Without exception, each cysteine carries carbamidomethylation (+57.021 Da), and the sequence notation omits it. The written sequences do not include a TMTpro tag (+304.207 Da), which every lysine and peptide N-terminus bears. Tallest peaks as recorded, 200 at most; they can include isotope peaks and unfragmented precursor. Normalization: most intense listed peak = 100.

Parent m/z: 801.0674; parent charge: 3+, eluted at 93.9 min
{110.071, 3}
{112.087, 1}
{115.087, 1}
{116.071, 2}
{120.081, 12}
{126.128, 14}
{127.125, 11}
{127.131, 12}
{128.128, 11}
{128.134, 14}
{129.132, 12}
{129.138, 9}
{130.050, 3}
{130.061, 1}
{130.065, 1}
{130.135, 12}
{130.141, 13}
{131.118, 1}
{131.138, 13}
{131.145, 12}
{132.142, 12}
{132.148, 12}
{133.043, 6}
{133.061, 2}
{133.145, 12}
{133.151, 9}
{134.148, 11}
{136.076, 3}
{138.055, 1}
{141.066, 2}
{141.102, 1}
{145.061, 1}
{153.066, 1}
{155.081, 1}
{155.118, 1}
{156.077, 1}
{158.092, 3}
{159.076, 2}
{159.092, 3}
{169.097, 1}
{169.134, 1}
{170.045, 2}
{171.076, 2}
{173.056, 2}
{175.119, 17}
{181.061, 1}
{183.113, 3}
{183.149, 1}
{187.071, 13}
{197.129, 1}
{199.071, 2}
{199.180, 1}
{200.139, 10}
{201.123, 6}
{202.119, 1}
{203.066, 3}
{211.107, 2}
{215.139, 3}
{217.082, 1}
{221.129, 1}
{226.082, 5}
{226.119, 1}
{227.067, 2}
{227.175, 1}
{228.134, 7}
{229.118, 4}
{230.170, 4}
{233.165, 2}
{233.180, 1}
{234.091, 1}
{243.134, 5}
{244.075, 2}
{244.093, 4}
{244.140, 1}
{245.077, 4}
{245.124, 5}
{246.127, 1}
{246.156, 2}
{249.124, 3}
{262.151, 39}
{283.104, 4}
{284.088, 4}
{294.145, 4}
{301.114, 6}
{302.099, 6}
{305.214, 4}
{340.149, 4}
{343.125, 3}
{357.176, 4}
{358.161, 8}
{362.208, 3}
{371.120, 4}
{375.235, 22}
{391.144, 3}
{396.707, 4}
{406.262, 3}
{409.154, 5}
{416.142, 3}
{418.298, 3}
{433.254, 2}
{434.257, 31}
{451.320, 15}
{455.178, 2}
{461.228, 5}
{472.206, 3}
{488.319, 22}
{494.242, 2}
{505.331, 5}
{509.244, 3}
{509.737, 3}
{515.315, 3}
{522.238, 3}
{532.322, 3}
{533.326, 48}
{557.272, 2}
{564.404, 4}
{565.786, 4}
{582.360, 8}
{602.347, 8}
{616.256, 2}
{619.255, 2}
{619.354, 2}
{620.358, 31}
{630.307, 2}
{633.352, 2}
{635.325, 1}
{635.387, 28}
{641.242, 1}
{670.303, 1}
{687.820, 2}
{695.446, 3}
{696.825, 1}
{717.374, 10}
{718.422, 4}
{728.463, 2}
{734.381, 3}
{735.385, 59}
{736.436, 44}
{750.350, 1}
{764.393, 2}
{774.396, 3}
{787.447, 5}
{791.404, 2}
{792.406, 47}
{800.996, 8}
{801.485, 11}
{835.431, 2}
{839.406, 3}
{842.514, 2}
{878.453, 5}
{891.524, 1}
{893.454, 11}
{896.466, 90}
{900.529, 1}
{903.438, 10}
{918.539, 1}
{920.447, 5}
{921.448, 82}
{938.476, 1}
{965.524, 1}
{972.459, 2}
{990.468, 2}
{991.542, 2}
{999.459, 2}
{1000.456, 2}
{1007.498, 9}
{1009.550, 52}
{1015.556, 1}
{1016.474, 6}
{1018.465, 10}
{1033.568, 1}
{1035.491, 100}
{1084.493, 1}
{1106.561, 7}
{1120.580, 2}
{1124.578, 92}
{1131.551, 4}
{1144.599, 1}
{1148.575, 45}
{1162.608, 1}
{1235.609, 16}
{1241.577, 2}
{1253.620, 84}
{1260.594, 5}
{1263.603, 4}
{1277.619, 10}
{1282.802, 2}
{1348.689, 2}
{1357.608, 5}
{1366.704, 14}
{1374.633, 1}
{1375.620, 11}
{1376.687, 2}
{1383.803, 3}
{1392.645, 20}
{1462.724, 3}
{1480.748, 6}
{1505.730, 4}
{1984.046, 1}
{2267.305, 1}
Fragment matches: 175.119: y1+ +R, 262.151: y2+ +S, 375.235: y3+ +I, 488.319: y4+ +L, 635.387: y5+ +F, 736.436: y6+ +T, 896.466: y7+ +C, 1009.550: y8+ +L, 1124.578: y9+ +D, 1253.620: y10+ +E, 1366.704: y11+ +L, 1480.748: y12+ +N, 434.257: b1+ +E, 533.326: b2+ +V, 620.358: b3+ +S, 735.385: b4+ +D, 792.406: b5+ +G, 921.448: b6+ +E, 1035.491: b7+ +N, 1148.575: b8+ +L, 1277.619: b9+ +E, 1392.645: b10+ +D, 1505.730: b11+ +L, 158.092: y1-NH3+, 244.140: y2-H2O+, 245.124: y2-NH3+, 718.422: y6-H2O+, 878.453: y7-H2O+, 991.542: y8-H2O+, 1106.561: y9-H2O+, 1235.609: y10-H2O+, 1348.689: y11-H2O+, 1462.724: y12-H2O+, 515.315: b2-H2O+, 602.347: b3-H2O+, 717.374: b4-H2O+, 774.396: b5-H2O+, 903.438: b6-H2O+, 1018.465: b7-NH3+, 1131.551: b8-NH3+, 1260.594: b9-NH3+, 1374.633: b10-H2O+, 1375.620: b10-NH3+, 406.262: a1+, 505.331: a2+, 893.454: a6+, 1007.498: a7+, 1120.580: a8+, 145.061: internal-DG-CO, 159.076: internal-GE-CO, 173.056: internal-DG, 183.113: internal-IS-H2O, 187.071: internal-GE, 199.180: internal-LI-CO, 200.139: internal-NL-CO, 201.123: internal-IS, 203.066: internal-SD, 215.139: internal-LE-CO, 217.082: internal-ED-CO, 221.129: internal-TF-CO, 226.082: internal-EN-H2O, 227.067: internal-ED-H2O, 227.175: internal-LI, 228.134: internal-NL, 229.118: internal-DL, 243.134: internal-LE, 244.093: internal-EN, 245.077: internal-ED, 249.124: internal-TF, 283.104: internal-GEN-H2O, 284.088: internal-DGE-H2O, 301.114: internal-GEN, 302.099: internal-DGE, 340.149: internal-LED-H2O, 357.176: internal-ENL, 358.161: internal-LED, 362.208: internal-TFL, 391.144: internal-CTF-H2O, 409.154: internal-CTF, 416.142: internal-DGEN, 472.206: internal-NLED, 522.238: internal-LCTF, 112.087: imm R-NH3, 120.081: imm F, 133.043: imm C(cam), 305.214: intact tag, 126.128: tag reporter, 127.125: tag reporter, 127.131: tag reporter, 128.128: tag reporter, 128.134: tag reporter, 129.132: tag reporter, 129.138: tag reporter, 130.135: tag reporter, 130.141: tag reporter, 131.138: tag reporter, 131.145: tag reporter, 132.142: tag reporter, 132.148: tag reporter, 133.145: tag reporter, 133.151: tag reporter, 134.148: tag reporter, 246.127: y2-NH3+ M+1
Assignment: EVSDGENLEDLCTFLISR (99%)
Modifications: only the fixed ones
Chemical formula: C96[13C]7H166N24[15N]2O37S
Monoisotopic mass: 2400.1803 Da
Bonds covered: 17 of 17
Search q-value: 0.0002
Protein: Phosphatidylinositol 3-kinase catalytic subunit type 3 (Pik3c3, A0A8L2QUD7)
Organism: Rattus norvegicus
Observed mass: 2400.180 Da

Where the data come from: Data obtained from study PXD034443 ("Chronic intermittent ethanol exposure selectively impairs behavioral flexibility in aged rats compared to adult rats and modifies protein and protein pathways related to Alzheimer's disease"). Organism: Rattus norvegicus. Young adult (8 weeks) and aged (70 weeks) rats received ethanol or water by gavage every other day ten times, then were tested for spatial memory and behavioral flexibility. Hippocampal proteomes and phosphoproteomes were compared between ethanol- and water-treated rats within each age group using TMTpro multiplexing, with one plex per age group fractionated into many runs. Sample conditions: material: hippocampus; time: young adult (8 weeks old at start); tmt mix: ethanol gavage and water gavage rats; fraction: 16. Enzymatic digestion was performed using trypsin. The instrument used was Q Exactive HF.